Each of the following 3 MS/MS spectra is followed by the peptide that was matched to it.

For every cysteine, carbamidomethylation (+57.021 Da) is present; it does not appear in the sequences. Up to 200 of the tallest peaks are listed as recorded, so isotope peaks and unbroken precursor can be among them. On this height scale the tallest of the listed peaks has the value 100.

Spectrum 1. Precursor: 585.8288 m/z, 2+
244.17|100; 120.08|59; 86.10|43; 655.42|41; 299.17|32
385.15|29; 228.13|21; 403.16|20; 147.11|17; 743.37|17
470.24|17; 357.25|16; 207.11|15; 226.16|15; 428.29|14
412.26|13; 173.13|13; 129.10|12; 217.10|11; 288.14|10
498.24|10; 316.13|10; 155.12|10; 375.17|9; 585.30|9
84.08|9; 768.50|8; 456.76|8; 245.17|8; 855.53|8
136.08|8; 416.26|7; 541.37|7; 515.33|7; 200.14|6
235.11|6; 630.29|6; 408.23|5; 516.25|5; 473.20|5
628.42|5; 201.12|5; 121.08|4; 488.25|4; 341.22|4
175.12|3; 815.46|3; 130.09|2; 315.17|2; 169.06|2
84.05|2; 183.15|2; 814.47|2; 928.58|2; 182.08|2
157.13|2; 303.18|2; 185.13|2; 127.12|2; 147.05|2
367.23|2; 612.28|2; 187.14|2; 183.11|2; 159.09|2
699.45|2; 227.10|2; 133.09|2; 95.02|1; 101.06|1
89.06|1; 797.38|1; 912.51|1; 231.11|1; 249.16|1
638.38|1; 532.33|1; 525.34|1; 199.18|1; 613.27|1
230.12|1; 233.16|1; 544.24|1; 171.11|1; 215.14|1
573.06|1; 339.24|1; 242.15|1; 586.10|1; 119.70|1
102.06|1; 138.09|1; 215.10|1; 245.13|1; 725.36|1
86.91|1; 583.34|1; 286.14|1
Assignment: [Gln->pyro-Glu]-QGFSINIALPK (confidence 0.99)
Annotation:
* 244.17 = y2
* 120.08 = imm. F
* 86.10 = imm. L/I
* 655.42 = y6
* 299.17 = internal-NIA
* 385.15 = b4-H2O
* 228.13 = internal-IN
* 403.16 = b4
* 147.11 = y1
* 743.37 = b7
* 357.25 = y3
* 207.11 = internal-FS-CO
* 226.16 = y2-H2O
* 428.29 = y4
* 412.26 = internal-INIA
* 173.13 = internal-SI-CO
* 129.10 = y1-H2O
* 217.10 = internal-FS-H2O
* 288.14 = a3
* 498.24 = b5-H2O
* 316.13 = b3
* 375.17 = a4
* 84.08 = imm. K-NH3
* 768.50 = y7
* 245.17 = y2 13C
* 855.53 = y8
* 541.37 = y5
* 200.14 = internal-IN-CO
* 235.11 = internal-FS
* 630.29 = b6
* 516.25 = b5
* 201.12 = internal-SI
* 121.08 = imm. F 13C
* 488.25 = a5
* 341.22 = internal-INI
* 130.09 = y1-NH3
* 315.17 = internal-SIN
* 169.06 = b2
* 84.05 = a1
* 157.13 = internal-IA-CO
* 185.13 = internal-IA
* 612.28 = b6-H2O
* 183.11 = internal-SI-H2O
* 797.38 = b8-NH3
* 638.38 = y6-NH3
* 339.24 = y3-H2O
* 725.36 = b7-H2O

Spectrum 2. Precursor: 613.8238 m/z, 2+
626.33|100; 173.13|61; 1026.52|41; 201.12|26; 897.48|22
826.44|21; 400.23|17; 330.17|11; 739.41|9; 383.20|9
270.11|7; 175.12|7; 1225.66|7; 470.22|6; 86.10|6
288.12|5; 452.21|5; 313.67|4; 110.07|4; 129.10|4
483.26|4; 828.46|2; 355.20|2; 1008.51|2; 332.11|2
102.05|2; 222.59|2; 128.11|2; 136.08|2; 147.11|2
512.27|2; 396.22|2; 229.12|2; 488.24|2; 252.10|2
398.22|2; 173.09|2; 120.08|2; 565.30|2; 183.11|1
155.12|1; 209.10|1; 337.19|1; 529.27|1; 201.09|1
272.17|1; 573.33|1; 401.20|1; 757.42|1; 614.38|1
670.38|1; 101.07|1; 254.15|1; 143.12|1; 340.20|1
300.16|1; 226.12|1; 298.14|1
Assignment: TVEASIPEPQR (confidence 0.99)
Annotation:
* 626.33 = y5
* 173.13 = a2
* 1026.52 = y9
* 201.12 = b2
* 897.48 = y8
* 826.44 = y7
* 400.23 = y3
* 330.17 = b3
* 739.41 = y6
* 383.20 = b4-H2O
* 270.11 = internal-EAS-H2O
* 175.12 = y1
* 470.22 = b5-H2O
* 86.10 = imm. L/I
* 288.12 = internal-EAS
* 452.21 = internal-PEPQ
* 313.67 = y5^2
* 1008.51 = y9-H2O
* 102.05 = imm. E
* 229.12 = internal-VE
* 488.24 = b5
* 183.11 = b2-H2O
* 529.27 = y4
* 401.20 = b4
* 101.07 = imm. Q
* 300.16 = internal-VEA
* 226.12 = internal-PQ

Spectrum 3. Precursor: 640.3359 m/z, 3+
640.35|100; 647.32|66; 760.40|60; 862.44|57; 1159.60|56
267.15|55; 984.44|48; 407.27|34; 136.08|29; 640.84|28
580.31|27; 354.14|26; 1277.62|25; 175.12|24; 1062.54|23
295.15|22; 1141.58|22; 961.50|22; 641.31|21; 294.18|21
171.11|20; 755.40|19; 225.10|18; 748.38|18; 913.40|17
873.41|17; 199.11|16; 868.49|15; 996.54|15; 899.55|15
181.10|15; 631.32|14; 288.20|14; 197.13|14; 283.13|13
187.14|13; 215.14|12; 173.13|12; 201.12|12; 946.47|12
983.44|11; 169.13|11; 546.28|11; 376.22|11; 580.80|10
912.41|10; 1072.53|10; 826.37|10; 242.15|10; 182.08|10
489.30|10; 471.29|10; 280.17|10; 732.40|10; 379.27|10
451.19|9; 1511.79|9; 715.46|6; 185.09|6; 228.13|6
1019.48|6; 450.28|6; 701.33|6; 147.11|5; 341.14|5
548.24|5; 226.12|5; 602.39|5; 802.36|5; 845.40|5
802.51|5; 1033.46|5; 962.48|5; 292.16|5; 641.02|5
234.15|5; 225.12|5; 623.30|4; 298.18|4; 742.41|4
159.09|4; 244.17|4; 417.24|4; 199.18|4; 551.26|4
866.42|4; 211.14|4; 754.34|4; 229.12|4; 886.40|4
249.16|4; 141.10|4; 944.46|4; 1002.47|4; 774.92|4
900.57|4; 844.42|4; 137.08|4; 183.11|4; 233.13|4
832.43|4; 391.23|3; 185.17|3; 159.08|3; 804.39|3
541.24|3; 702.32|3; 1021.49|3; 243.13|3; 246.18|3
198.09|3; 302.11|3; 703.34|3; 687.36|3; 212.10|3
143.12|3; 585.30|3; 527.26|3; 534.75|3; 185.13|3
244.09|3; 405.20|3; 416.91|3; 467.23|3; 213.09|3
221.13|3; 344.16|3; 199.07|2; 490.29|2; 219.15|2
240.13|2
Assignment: SHEPPVIPTVNTTEELR (confidence 0.99)
Annotation:
* 647.32 = b6
* 760.40 = b7
* 862.44 = y7
* 1159.60 = y10
* 407.27 = internal-PPVI
* 580.31 = y10^2
* 354.14 = b3
* 175.12 = y1
* 1062.54 = y9
* 1141.58 = y10-H2O
* 961.50 = y8
* 294.18 = internal-PPV
* 225.10 = b2
* 748.38 = y6
* 288.20 = y2
* 546.28 = y4
* 280.17 = internal-PTV-H2O
* 732.40 = a7
* 451.19 = b4
* 548.24 = b5
* 845.40 = y7-NH3
* 298.18 = internal-PTV
* 417.24 = y3
* 944.46 = y8-NH3
* 774.92 = y14-NH3^2
* 844.42 = y7-H2O
* 687.36 = b13^2

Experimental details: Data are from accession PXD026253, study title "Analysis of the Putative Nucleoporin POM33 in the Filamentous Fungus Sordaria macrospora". The material is from Sordaria macrospora. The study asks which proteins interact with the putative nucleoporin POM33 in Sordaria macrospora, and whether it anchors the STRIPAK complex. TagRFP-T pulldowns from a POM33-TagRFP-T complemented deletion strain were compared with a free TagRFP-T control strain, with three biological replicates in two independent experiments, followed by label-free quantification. Proteins were digested with trypsin. Note that the instrument was Q Exactive HF. These are deconvoluted peaks, so an ion of higher charge, the precursor included, can appear at its 1+ m/z.